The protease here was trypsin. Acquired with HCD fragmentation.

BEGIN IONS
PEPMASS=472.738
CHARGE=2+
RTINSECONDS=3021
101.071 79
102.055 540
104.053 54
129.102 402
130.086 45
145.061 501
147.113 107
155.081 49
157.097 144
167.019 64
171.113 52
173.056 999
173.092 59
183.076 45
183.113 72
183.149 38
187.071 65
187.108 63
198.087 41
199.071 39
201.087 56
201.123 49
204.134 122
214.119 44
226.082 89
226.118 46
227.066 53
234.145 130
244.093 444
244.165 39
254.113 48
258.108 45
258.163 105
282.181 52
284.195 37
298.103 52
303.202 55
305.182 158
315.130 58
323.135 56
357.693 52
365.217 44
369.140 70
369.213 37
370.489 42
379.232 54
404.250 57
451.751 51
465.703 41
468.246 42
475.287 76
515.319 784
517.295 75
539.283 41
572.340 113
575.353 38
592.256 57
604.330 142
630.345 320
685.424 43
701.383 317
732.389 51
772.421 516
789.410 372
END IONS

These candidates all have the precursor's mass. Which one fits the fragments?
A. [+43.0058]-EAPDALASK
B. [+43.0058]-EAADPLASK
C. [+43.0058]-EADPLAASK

B, i.e. [+43.0058]-EAADPLASK. Matching b and y ions: 8 for A, 11 for B and 7 for C.

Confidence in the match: firm
Explained peaks:
| m/z | ion |
|---|---|
| 173.056 | b1 |
| 515.319 | y5 |
| 102.055 | Imm-E |
| 772.421 | y8 |
| 145.061 | a1 |
| 244.093 | b2 |
| 129.102 | y1-H2O |
| 630.345 | y6 |
| 701.383 | y7 |
| 305.182 | y3 |
| 234.145 | y2 |
| 147.113 | y1 |
| 258.163 | y5 2+ |
| 226.082 | b2-H2O |
| 187.071 | internal-AD |
| 315.130 | b3 |
| 282.181 | internal-PLA |
| 201.123 | y4-NH3 2+ |
| 130.086 | y1-NH3 |
| 258.108 | internal-AAD |
| 369.213 | internal-PLAS |